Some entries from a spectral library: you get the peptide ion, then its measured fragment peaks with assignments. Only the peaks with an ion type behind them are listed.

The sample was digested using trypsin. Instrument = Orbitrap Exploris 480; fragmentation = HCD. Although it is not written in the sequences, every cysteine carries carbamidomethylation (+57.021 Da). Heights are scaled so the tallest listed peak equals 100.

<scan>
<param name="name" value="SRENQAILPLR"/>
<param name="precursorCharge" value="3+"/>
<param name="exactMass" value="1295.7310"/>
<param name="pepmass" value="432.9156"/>
<mz>101.071 102.055 175.118 193.132 211.143 308.144 368.227 385.254 487.224 498.338 611.422 615.282 658.324 669.292 682.458 686.318 771.408 782.371 799.400</mz>
<intensity>11 13 33 6 7 11 14 100 16 89 75 45 13 13 15 57 9 7 27</intensity>
<assignment>"imm(Q)" "imm(E)" "y1" "y3^2" "internal LP" "b5^2" "y3-17" "y3" "b4" "y4" "y5" "b5" "a6" "b6-17" "y6" "b6" "a7" "b7-17" "b7"</assignment>
</scan>
Probability: 0.99

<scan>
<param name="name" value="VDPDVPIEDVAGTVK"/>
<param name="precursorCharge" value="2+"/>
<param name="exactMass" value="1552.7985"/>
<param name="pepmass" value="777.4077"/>
<mz>129.102 147.113 215.103 284.160 312.155 328.113 427.182 498.252 514.785 526.249 670.358 818.428 931.507 1028.561 1127.629</mz>
<intensity>7 9 8 9 34 10 14 5 8 17 9 5 5 100 5</intensity>
<assignment>"y1-18" "y1" "b2" "a3" "b3" "internal DPD" "b4" "a5" "y10^2" "b5" "y13^2" "y8" "y9" "y10" "y11"</assignment>
</scan>
Probability: 0.99

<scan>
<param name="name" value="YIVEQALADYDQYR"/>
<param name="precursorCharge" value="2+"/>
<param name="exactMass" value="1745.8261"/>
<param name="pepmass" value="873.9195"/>
<mz>136.076 175.119 229.117 249.160 277.155 357.176 376.222 466.237 505.268 704.364 744.330 859.357 865.401 930.395 1043.479 1114.518 1242.578 1371.619 1470.689</mz>
<intensity>46 12 18 86 99 21 23 17 14 21 39 57 16 100 86 77 52 58 49</intensity>
<assignment>"imm(Y)" "y1" "internal VE" "a2" "b2" "internal VEQ" "b3" "y3" "b4" "b6" "y5" "y6" "prec-17^2" "y7" "y8" "y9" "y10" "y11" "y12"</assignment>
</scan>
Probability: 0.99

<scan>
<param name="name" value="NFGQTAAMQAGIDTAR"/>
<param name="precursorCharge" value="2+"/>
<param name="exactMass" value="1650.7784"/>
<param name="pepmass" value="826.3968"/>
<mz>120.081 175.119 186.088 234.123 262.118 287.135 319.139 333.156 347.203 430.173 447.195 462.230 530.238 548.244 575.312 601.273 602.257 619.277 632.336 673.296 690.312 703.374 814.403 817.391 831.429 962.469 1033.508 1104.545 1205.592 1333.660 1390.672</mz>
<intensity>13 11 7 68 47 8 17 6 19 7 13 20 9 10 6 6 11 10 40 11 7 47 9 11 48 75 100 78 79 9 41</intensity>
<assignment>"imm(F)" "y1" "internal GQ" "a2" "b2" "internal GQT" "b3" "internal FGQ" "y3" "b4-17" "b4" "y4" "b5-18" "b5" "y5" "b6-18" "b6-17" "b6" "y6" "b7-17" "b7" "y7" "y8-17" "prec-18^2" "y8" "y9" "y10" "y11" "y12" "y13" "y14"</assignment>
</scan>
Probability: 0.99